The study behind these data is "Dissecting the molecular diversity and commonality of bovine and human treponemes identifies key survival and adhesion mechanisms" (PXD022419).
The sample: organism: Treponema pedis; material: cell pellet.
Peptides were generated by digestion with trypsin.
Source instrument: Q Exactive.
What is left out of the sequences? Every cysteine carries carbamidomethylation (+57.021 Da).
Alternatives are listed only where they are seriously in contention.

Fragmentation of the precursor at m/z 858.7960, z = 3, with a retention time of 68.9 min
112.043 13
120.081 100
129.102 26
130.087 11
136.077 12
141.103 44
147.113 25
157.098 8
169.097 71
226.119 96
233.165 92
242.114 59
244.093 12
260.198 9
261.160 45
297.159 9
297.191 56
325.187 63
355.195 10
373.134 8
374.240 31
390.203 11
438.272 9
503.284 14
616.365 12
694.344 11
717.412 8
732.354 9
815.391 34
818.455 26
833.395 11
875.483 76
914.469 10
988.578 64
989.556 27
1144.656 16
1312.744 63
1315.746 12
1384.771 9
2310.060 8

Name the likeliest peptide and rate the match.
FLEGGEVTVSATAPAGVIGTTLENLK - high, 99%

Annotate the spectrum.
147.113  y1
260.198  y2
374.240  y3
503.284  y4
616.365  y5
717.412  y6
818.455  y7
875.483  y8
988.578  y9
1144.656  y11
1312.744  y13
261.160  b2
390.203  b3
732.354  b7
833.395  b8
129.102  y1-H2O
130.087  y1-NH3
815.391  b8-H2O
914.469  b9-H2O
233.165  a2
141.103  int AP-CO
157.098  int GV
169.097  int AP
226.119  int PAG
244.093  int EN
325.187  int PAGV
373.134  int EGGE
438.272  int PAGVI
120.081  imm F

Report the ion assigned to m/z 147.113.
m/z 147.113 is due to y1, that is, the last residue (K), charge 1+.

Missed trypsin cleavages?
None present.

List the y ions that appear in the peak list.
y1, y2, y3, y4, y5, y6, y7, y8, y9, y11 and y13.